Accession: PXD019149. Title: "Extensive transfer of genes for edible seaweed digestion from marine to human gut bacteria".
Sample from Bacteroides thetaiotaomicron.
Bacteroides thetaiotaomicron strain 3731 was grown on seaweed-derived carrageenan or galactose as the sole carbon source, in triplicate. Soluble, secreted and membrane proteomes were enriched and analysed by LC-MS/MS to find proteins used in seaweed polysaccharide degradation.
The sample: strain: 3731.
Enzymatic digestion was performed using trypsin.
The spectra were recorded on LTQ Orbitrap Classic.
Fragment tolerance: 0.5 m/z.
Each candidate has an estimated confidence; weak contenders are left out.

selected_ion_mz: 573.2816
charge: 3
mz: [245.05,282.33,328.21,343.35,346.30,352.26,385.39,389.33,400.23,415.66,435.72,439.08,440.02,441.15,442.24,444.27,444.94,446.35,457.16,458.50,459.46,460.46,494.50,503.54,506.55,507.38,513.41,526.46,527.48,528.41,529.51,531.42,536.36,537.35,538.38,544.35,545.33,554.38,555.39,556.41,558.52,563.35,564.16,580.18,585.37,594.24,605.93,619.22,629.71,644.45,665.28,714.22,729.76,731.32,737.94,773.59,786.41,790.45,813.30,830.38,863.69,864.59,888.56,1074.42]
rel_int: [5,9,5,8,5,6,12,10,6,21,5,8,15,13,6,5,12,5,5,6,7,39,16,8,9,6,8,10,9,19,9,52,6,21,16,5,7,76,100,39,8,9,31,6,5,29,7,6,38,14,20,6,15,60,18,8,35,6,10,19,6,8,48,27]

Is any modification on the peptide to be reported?
No, there is none to report.

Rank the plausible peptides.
{"NEMENLVDEIAAEIK": 0.99}

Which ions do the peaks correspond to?
y3 at 389.33, y4 at 460.46, y5 at 531.42, y6 at 644.45, y7 at 773.59, y8 at 888.56, y8 2+ at 444.94, y9 2+ at 494.50, y13 2+ at 737.94, b6 at 731.32, b7 at 830.38, b7 2+ at 415.66, b9 at 1074.42, b10 2+ at 594.24, b11 2+ at 629.71, b12 2+ at 665.28, b14 2+ at 786.41, y5-H2O at 513.41, b6-NH3 at 714.22, b10-H2O 2+ at 585.37